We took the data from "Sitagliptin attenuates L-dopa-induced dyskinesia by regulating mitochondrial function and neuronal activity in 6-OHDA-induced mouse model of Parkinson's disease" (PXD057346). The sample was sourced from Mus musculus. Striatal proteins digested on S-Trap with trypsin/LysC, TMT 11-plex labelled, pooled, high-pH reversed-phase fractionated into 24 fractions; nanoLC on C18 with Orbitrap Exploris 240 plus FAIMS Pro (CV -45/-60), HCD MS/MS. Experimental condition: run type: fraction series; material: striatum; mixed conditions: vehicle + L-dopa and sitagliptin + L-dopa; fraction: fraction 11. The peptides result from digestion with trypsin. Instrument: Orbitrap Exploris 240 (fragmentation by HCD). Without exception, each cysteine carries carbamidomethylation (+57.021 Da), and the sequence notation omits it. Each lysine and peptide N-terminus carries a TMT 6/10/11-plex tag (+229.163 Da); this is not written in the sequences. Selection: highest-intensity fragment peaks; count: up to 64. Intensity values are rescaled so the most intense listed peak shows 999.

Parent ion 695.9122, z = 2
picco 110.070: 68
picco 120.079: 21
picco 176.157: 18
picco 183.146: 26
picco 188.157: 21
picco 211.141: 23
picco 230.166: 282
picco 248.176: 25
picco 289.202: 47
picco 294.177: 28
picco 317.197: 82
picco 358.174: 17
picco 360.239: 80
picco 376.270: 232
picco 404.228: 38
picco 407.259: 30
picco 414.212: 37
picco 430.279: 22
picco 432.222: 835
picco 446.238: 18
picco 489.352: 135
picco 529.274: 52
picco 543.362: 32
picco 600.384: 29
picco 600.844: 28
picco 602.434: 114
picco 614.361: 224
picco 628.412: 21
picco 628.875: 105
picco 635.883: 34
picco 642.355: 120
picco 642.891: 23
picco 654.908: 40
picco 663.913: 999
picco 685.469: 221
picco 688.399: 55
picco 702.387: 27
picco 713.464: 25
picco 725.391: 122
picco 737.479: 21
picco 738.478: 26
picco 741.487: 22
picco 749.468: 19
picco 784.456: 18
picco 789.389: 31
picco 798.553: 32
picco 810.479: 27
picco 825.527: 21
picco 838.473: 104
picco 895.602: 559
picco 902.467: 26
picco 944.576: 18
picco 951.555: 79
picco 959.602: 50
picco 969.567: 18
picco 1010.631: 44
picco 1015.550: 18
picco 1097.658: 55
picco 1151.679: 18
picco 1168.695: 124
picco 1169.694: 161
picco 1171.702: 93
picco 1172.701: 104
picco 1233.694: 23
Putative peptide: SDPIM(+15.99)LLK
Confidence in the match: 0.99
Close rivals: none
Theoretical neutral mass: 1389.8307 Da
Matched intensity: 74%
Bond coverage: 7 of 7
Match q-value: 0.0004
Protein: Pyruvate dehydrogenase E1 component subunit alpha, somatic form, mitochondrial (Pdha1, P35486)
Location: 314-321
Species: Mus musculus
Order not fixed by the main ion series: none
Peak annotations: 663.913 -> prec-CH4SO++ | 432.222 -> b(2) | 895.602 -> y(6)-CH4SO | 230.166 -> whole tag | 376.270 -> y(1) | 614.361 -> a(4) | 685.469 -> y(4)-CH4SO | 489.352 -> y(2) | 725.391 -> b(5)-CH4SO | 642.355 -> b(4) | 602.434 -> y(3) | 838.473 -> b(6)-CH4SO | 317.197 -> b(1) | 951.555 -> b(7)-CH4SO | 529.274 -> b(3) | 959.602 -> y(6) | 289.202 -> a(1) | 1010.631 -> y(7)-CH4SO | 404.228 -> a(2) | 414.212 -> b(2)-H2O | 798.553 -> y(5)-CH4SO | 789.389 -> b(5) | 902.467 -> b(6) | 749.468 -> y(4) | 1015.550 -> b(7) | 358.174 -> internal PIM(+15.99)